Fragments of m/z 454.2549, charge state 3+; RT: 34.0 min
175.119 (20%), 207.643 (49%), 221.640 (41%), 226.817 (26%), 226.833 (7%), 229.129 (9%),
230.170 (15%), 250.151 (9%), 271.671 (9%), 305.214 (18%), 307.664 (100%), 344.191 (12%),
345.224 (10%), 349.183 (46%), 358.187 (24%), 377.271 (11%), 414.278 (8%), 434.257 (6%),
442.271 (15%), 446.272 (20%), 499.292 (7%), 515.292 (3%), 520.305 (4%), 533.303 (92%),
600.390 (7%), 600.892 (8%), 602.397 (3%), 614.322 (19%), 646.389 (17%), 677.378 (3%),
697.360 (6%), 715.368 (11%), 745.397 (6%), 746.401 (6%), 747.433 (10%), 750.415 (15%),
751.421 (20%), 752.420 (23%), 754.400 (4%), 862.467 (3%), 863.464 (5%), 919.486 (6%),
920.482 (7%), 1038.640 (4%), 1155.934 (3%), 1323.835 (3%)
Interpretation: (tmtpro)-HGDTLSTVAR
Conf.: 0.99
Precursor mass error: -0.2 ppm
Matched intensity: 67%
Bond coverage: 8 of 9
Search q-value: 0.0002
Protein's organism: Bdellovibrio bacteriovorus
Observed mass: 1359.743 Da
Order taken from the database: V8-A9
Ion assignments:
175.119 (20%) "y1", 207.643 (49%) "?", 221.640 (41%) "b1++", 226.817 (26%) "?", 226.833 (7%) "?", 229.129 (9%) "y2-NH3",
230.170 (15%) "?", 250.151 (9%) "b2++", 271.671 (9%) "?", 305.214 (18%) "cleaved tag", 307.664 (100%) "b3++", 344.191 (12%) "?",
345.224 (10%) "y3", 349.183 (46%) "b4-H2O++", 358.187 (24%) "b4++", 377.271 (11%) "?", 414.278 (8%) "a1", 434.257 (6%) "?",
442.271 (15%) "b1", 446.272 (20%) "y4", 499.292 (7%) "b2", 515.292 (3%) "y5-H2O", 520.305 (4%) "?", 533.303 (92%) "y5",
600.390 (7%) "?", 600.892 (8%) "?", 602.397 (3%) "?", 614.322 (19%) "b3", 646.389 (17%) "y6", 677.378 (3%) "?",
697.360 (6%) "b4-H2O", 715.368 (11%) "b4", 745.397 (6%) "?", 746.401 (6%) "?", 747.433 (10%) "y7", 750.415 (15%) "?",
751.421 (20%) "?", 752.420 (23%) "?", 754.400 (4%) "?", 862.467 (3%) "y8", 863.464 (5%) "?", 919.486 (6%) "y9",
920.482 (7%) "y9 isotope", 1038.640 (4%) "?", 1155.934 (3%) "?", 1323.835 (3%) "?"

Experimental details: Sample source (organism): Bdellovibrio bacteriovorus HD100. Recorded for this sample: strain: HD100 and K-12 MG1655; material: cell pellet; genotype: wild type; medium: Ca/HEPES buffer. Cleavage enzyme: trypsin. MS used: Orbitrap Fusion Lumos.